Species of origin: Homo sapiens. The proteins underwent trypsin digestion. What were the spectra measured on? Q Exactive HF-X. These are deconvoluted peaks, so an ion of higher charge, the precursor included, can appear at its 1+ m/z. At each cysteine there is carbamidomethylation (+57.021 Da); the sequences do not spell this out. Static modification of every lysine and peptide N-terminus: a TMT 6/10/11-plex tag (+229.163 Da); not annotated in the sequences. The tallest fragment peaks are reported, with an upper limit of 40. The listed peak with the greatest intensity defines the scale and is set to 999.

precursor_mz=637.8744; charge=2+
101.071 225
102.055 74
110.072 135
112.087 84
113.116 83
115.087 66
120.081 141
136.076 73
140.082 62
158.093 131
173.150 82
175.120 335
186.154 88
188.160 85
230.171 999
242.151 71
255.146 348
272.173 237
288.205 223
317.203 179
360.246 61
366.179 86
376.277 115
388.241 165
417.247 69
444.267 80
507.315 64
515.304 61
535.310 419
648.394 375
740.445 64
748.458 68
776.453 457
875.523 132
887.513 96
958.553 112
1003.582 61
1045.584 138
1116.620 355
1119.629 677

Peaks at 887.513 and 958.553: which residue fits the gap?
The gap equals 71.040 and corresponds to alanine (A), which has a residue mass of 71.037.

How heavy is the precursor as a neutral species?
Take the m/z, subtract 1.00728, multiply what remains by 2, and you get 1273.734 Da.

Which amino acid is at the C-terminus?
Arginine (R).

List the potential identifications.
SAFLQVQPR
Reliability: near certain, 99%

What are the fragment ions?
101.07 = immonium Q, 112.09 = immonium R-17, 120.08 = immonium F, 158.09 = y1-17, 175.12 = y1, 230.17 = intact tag, 242.15 = internal LQ, 255.15 = y2-17, 272.17 = y2, 317.20 = b1, 360.25 = a2, 388.24 = b2, 507.32 = a3, 535.31 = b3, 648.39 = b4, 740.45 = y6, 748.46 = a5, 776.45 = b5, 875.52 = b6, 887.51 = y7, 958.55 = y8, 1003.58 = b7

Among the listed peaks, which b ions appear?
b1, b2, b3, b4, b5, b6 and b7.

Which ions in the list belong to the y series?
y1, y2, y6, y7 and y8.

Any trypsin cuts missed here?
None present.